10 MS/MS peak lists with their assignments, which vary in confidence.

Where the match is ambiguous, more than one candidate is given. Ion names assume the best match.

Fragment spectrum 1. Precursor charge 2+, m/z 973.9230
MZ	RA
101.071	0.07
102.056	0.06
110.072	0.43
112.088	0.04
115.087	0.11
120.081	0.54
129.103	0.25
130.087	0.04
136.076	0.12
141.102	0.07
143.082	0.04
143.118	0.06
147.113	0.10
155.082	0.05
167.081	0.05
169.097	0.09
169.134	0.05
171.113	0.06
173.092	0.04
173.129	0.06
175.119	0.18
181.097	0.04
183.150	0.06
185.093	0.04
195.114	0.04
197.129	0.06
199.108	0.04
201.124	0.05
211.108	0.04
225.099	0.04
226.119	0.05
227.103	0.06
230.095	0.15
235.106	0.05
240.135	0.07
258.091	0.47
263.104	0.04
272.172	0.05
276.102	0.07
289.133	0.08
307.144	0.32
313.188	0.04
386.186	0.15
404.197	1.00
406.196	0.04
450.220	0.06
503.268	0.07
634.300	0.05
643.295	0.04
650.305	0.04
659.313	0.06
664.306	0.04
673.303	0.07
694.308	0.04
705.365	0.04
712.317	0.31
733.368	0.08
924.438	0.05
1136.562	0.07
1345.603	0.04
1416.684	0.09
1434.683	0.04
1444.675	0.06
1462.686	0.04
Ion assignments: 147.11 = y1 +K, 307.14 = y2 +C(cam), 404.20 = y3 +P, 503.27 = y4 +V, 1136.56 = y10, 263.10 = b2 +FD, 643.30 = b5 +HSR, 129.10 = y1-H2O, 130.09 = y1-NH3, 289.13 = y2-H2O, 386.19 = y3-H2O, 712.32 = b6-H3PO4, 1345.60 = b12-H3PO4, 673.30 = b12-H3PO4^2, 1444.68 = b13-H3PO4, 235.11 = a2, 924.44 = parent-H3PO4^2, 169.13 = VP-CO internal, 195.11 = PP internal, 197.13 = VP internal, 225.10 = HS internal, 230.10 = PC(cam)-CO internal, 258.09 = PC(cam) internal, 634.30 = PPNTSH internal, 110.07 = imm. H, 112.09 = imm. R-NH3, 120.08 = imm. F
Shortlist:
* FDHSRS(ph)PPNTSHVPC(cam)K selected as M+1	0.85
* other	0.15
Monoisotopic mass: 1944.8302 Da
Taxon: Neurospora crassa

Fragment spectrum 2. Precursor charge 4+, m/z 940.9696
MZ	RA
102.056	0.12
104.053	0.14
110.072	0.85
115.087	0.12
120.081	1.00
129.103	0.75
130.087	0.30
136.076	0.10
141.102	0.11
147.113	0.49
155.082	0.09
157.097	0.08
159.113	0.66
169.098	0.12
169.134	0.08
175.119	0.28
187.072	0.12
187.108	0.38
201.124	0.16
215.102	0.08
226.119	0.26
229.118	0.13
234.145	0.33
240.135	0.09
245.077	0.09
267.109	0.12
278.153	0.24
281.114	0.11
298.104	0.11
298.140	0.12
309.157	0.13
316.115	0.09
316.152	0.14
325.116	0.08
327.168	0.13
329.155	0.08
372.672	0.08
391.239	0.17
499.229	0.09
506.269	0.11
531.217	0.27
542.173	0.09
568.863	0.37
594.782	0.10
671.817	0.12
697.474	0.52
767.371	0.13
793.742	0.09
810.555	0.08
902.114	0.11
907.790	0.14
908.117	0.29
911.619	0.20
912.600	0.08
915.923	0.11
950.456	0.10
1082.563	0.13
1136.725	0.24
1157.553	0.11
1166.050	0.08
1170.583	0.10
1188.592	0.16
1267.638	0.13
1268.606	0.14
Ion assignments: 175.12 = y1 +R, 697.47 = y6, 810.56 = y7 +L, 911.62 = y8 +T, 1136.73 = y10 +PQ, 568.86 = y10^2, 187.11 = b2 +SV, 316.15 = b3 +E, 169.10 = b2-H2O, 298.14 = b3-H2O, 159.11 = a2, 298.10 = EGE-H2O internal, 309.16 = PQT-H2O internal, 316.12 = EGE internal, 327.17 = PQT internal, 102.06 = imm. E, 104.05 = imm. M
Shortlist:
* SVEGEEDIVDVTMGNTGSAKPTAS(ph)PAPQTLPALLKR selected as M+1	0.20
* SVEGEEDIVDVT(ph)MGNTGSAKPTASPAPQTLPALLKR selected as M+1	0.10
* SVEGEEDIVDVTMGNTGS(ph)AKPTASPAPQTLPALLKR selected as M+1	0.10
* SVEGEEDIVDVTMGNT(ph)GSAKPTASPAPQTLPALLKR selected as M+1	0.10
* other	0.50
Too few site-determining ions to place the modification firmly.

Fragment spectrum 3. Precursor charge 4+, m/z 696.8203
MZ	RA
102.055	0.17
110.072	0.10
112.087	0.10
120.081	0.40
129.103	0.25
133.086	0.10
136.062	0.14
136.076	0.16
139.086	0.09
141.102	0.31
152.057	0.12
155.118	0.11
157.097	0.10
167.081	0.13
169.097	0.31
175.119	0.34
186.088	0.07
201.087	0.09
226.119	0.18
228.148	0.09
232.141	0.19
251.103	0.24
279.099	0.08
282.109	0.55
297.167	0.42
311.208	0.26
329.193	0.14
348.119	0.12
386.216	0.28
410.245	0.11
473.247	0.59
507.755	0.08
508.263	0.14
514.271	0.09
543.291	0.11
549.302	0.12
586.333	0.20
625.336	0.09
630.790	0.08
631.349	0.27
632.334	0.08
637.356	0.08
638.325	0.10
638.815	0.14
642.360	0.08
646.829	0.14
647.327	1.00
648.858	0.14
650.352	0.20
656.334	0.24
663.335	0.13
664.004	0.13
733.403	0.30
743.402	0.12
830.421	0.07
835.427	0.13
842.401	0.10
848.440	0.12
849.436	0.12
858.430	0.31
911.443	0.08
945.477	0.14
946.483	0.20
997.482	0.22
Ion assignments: no assignments
Shortlist: unassigned

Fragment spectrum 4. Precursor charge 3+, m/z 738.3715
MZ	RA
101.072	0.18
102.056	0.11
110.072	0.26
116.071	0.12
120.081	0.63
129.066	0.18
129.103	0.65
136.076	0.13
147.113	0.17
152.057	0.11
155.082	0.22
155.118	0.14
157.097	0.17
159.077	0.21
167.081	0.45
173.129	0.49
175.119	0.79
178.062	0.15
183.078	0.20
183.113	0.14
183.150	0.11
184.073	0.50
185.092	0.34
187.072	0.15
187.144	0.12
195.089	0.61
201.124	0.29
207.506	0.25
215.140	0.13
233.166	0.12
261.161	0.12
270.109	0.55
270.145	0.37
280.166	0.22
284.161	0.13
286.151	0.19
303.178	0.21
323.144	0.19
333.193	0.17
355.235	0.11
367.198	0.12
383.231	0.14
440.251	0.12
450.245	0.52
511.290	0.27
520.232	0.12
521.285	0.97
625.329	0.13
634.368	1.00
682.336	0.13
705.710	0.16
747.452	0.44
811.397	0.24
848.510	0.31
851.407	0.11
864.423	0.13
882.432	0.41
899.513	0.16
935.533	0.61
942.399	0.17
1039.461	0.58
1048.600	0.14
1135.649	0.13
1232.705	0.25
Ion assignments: 175.12 = y1 +R, 303.18 = y2 +Q, 450.25 = y3 +F, 521.29 = y4 +A, 634.37 = y5 +L, 747.45 = y6 +L, 935.53 = y8 +ST, 1135.65 = y10 +SL, 1232.71 = y11 +P, 201.12 = b2 +SL, 286.15 = y2-NH3, 183.11 = b2-H2O, 270.15 = b3-H3PO4, 383.23 = b4-H3PO4, 440.25 = b5-H3PO4, 511.29 = b6-H3PO4, 625.33 = b8-H3PO4, 811.40 = b10-H3PO4, 882.43 = b11-H3PO4, 173.13 = a2, 129.07 = GA internal, 157.10 = PS-CO internal, 159.08 = GE-CO internal, 167.08 = PS-H2O internal, 185.09 = PS internal, 187.07 = GE internal, 187.14 = TL-CO internal, 215.14 = TL internal, 101.07 = imm. Q, 102.06 = imm. E, 120.08 = imm. F
Shortlist:
* SLS(ph)LGAGGGEAPSLSTLLAFQR selected as M+1	0.75
* S(ph)LSLGAGGGEAPSLSTLLAFQR selected as M+1	0.20
Too few site-determining ions to place the modification firmly.
Taxon: Neurospora crassa

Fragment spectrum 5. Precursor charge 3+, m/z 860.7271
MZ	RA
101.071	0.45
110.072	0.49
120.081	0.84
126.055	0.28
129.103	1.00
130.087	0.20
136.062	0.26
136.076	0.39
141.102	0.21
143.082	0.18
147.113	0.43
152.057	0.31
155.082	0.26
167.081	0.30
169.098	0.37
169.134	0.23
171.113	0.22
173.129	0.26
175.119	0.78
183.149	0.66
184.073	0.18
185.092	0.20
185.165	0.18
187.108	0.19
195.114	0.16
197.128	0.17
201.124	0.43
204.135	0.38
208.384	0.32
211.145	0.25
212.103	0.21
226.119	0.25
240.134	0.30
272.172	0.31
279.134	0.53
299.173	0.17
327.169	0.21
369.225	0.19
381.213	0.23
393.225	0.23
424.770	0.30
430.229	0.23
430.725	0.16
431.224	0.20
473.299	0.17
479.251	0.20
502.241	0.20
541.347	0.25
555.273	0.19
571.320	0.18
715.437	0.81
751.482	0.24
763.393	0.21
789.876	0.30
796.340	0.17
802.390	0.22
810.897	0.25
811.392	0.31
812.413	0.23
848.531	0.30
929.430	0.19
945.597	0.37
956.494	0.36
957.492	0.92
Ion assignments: 175.12 = y1 +R, 541.35 = y5, 751.48 = y7 +PL, 848.53 = y8 +P, 424.77 = y8^2, 945.60 = y9 +P, 473.30 = y9^2, 101.07 = imm. Q, 120.08 = imm. F
Shortlist:
* AFQDEALSDDLS(ph)DM(ox)PPPLPGLVR selected as M+1	0.35
* AFQDEALS(ph)DDLSDM(ox)PPPLPGLVR selected as M+1	0.20
* other	0.45
Too few site-determining ions to place the modification firmly.

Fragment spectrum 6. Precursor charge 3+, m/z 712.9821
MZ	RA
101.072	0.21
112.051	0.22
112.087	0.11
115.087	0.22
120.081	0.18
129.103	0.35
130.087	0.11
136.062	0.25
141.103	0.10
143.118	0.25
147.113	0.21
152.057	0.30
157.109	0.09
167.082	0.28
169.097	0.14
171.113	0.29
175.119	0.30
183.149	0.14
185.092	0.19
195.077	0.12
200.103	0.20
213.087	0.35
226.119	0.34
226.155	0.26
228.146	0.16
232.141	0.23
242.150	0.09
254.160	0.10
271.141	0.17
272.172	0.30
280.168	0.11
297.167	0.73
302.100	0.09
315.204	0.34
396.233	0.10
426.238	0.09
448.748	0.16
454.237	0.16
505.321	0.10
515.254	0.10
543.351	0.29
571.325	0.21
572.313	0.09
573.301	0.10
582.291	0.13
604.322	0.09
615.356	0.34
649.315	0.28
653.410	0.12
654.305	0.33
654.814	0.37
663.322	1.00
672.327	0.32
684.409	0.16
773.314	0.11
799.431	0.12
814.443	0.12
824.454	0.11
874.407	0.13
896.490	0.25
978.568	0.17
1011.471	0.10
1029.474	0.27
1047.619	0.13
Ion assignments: 147.11 = y1 +K, 315.20 = y3 +PA, 571.33 = y6 +GAQ, 684.41 = y7 +L, 799.43 = y8 +D, 896.49 = y9 +P, 448.75 = y9^2, 129.10 = y1-H2O, 130.09 = y1-NH3, 426.24 = y4-NH3, 101.07 = imm. Q
Shortlist:
* EDS(ph)PEPKS(ph)PLPDLGAQPAK selected as M+1	0.90
Monoisotopic mass: 2134.9225 Da
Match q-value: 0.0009
Taxon: Neurospora crassa

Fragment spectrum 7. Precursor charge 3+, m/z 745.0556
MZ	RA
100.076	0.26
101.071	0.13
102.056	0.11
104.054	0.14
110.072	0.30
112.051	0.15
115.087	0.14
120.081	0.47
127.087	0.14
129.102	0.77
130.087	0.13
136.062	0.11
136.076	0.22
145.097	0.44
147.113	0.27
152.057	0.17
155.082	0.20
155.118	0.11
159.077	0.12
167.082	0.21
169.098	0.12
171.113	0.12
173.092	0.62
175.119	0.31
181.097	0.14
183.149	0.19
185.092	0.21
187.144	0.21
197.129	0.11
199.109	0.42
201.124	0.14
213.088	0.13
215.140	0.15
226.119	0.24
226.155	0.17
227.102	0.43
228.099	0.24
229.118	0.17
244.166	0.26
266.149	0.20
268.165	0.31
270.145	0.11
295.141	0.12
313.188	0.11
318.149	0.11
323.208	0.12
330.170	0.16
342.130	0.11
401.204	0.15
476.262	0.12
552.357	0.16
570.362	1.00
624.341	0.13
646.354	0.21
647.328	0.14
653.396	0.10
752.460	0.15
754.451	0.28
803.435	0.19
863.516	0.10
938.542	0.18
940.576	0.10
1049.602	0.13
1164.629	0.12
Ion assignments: 147.11 = y1 +K, 570.36 = y5, 803.44 = y15^2, 173.09 = b2 +AT, 401.20 = b4 +LD, 129.10 = y1-H2O, 130.09 = y1-NH3, 552.36 = y5-H2O, 653.40 = y6-H3PO4, 752.46 = y7-H3PO4, 754.45 = y15-H3PO4^2, 155.08 = b2-H2O, 268.17 = b3-H2O, 145.10 = a2, 323.21 = PPK internal, 342.13 = DPE internal, 102.06 = imm. E
Shortlist:
* ATLDPEPSVSSVAKVT(ph)PPKTK selected as M+1	0.85
* other	0.15
Monoisotopic mass: 2231.1450 Da
Taxon: Neurospora crassa

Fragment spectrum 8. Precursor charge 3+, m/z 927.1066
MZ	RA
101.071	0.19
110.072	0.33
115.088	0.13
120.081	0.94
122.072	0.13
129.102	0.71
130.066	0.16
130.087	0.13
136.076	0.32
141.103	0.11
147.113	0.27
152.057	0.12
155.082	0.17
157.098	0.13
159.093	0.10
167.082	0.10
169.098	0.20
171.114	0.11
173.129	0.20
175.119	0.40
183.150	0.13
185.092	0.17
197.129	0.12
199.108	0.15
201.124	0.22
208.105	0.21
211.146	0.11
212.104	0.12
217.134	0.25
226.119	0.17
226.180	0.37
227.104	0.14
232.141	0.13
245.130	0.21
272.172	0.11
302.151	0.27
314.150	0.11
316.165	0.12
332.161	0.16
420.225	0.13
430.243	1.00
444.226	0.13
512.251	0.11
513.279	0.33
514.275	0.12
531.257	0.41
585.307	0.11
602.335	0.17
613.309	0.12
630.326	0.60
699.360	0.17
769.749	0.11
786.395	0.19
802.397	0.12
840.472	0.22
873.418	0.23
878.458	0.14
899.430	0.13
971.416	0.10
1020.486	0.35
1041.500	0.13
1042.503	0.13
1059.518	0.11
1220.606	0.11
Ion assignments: 175.12 = y1 +R, 232.14 = y2 +G, 430.24 = y4 +PT, 185.09 = b2 +SP, 332.16 = b3 +F, 531.26 = b5 +AQ, 630.33 = b6 +V, 1059.52 = b11, 316.17 = y3-NH3, 513.28 = y5-H3PO4, 699.36 = y6-H3PO4, 786.40 = y7-H3PO4, 873.42 = y8-H3PO4, 1020.49 = y9-H3PO4, 1220.61 = y11-H3PO4, 167.08 = b2-H2O, 314.15 = b3-H2O, 1041.50 = b11-H2O, 157.10 = a2, 602.34 = a6, 155.08 = PG internal, 171.11 = PT-CO internal, 173.13 = SI-CO internal, 197.13 = VP internal, 199.11 = PT internal, 201.12 = SI internal, 217.13 = PF-CO internal, 245.13 = PF internal, 302.15 = PFG internal, 444.23 = PFAQ internal, 101.07 = imm. Q, 120.08 = imm. F, 159.09 = imm. W, 1042.50 = b11-H2O 13C
Shortlist:
* SPFAQVPGTSSPFGVSIFSSWT(ph)PTGR selected as M+2	0.98
Monoisotopic mass: 2776.2898 Da
Taxon: Neurospora crassa

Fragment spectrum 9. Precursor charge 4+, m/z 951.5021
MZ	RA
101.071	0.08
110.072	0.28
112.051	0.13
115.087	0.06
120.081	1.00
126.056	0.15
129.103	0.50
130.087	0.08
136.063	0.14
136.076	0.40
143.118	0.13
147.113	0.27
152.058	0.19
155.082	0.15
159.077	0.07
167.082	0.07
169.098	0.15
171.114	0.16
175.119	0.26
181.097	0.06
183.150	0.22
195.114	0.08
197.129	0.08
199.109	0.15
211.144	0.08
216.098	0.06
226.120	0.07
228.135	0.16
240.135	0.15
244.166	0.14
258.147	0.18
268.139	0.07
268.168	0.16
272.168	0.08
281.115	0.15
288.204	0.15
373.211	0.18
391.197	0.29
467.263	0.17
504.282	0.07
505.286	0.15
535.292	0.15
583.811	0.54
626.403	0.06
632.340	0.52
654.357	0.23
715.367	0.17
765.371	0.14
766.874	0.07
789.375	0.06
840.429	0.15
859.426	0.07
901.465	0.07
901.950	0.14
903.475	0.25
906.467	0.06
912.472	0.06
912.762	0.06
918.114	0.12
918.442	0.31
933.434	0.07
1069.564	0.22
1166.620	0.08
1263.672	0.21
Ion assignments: 147.11 = y1 +K, 715.37 = y6, 859.43 = y8 +GS, 1069.56 = y10 +PL, 535.29 = y10^2, 1166.62 = y11 +P, 583.81 = y11^2, 1263.67 = y12 +P, 632.34 = y12^2, 159.08 = b2 +SA, 373.21 = b4 +IT, 129.10 = y1-H2O, 130.09 = y1-NH3, 244.17 = a3, 240.14 = GSL-H2O internal, 258.15 = GSL internal, 268.17 = PGI internal, 467.26 = PGIAQ internal, 101.07 = imm. Q
Shortlist:
* SAITPGIAQPPQTDLSRS(ph)PGSLIGLPPPLGSPQQNTK selected as M+2	0.30
* SAIT(ph)PGIAQPPQTDLSRSPGSLIGLPPPLGSPQQNTK selected as M+2	0.10
* SAITPGIAQPPQTDLS(ph)RSPGSLIGLPPPLGSPQQNTK selected as M+2	0.05
* SAITPGIAQPPQTDLSRSPGS(ph)LIGLPPPLGSPQQNTK selected as M+2	0.05
* other	0.50
Too few site-determining ions to place the modification firmly.

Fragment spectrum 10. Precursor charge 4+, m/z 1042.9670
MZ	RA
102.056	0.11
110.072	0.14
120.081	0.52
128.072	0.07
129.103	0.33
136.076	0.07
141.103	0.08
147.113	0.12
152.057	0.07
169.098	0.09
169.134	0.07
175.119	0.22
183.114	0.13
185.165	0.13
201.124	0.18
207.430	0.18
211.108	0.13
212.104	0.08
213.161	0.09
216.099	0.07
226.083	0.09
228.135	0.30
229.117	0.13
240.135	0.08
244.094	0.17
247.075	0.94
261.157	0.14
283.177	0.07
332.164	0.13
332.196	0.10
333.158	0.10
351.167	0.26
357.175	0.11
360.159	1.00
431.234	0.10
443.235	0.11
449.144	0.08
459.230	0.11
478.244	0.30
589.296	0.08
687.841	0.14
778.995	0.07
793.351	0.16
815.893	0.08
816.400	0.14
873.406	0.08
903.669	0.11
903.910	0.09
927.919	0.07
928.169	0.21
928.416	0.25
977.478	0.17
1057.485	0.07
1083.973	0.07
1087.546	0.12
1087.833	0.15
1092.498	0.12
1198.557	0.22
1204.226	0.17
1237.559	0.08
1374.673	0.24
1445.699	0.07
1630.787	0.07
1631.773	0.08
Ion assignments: 175.12 = y1 +R, 478.24 = y4 +TAM, 793.35 = y7 +AED, 977.48 = y9 +AI, 1092.50 = y10 +D, 1374.67 = y13 +PGK, 687.84 = y13^2, 1445.70 = y14 +A, 1630.79 = y16 +GQ, 815.89 = y16^2, 873.41 = y17^2 +D, 247.08 = b2 +MD, 360.16 = b3 +I, 459.23 = b4 +V, 332.16 = a3, 431.23 = a4, 283.18 = PGK internal, 449.14 = PPSS(ph) internal, 102.06 = imm. E, 110.07 = imm. H, 816.40 = y16^2 13C
Shortlist:
* MDIVPPSS(ph)PPRPGQVDDADTEHDGQAPGKDAIAEDTAMR selected as M+2	0.65
* MDIVPPS(ph)SPPRPGQVDDADTEHDGQAPGKDAIAEDTAMR selected as M+2	0.15
* MDIVPPSSPPRPGQVDDADT(ph)EHDGQAPGKDAIAEDTAMR selected as M+2	0.05
Too few site-determining ions to place the modification firmly.
Taxon: Neurospora crassa

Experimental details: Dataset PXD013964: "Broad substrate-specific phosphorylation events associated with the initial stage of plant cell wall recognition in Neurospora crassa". In terms of species, the sample is from Neurospora crassa. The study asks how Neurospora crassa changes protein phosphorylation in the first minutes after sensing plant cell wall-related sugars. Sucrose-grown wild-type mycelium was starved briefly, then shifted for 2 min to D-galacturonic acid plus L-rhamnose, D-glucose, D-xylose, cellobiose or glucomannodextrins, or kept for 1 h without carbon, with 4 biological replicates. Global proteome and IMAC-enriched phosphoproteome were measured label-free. The protease used was trypsin. Recorded on Q Exactive.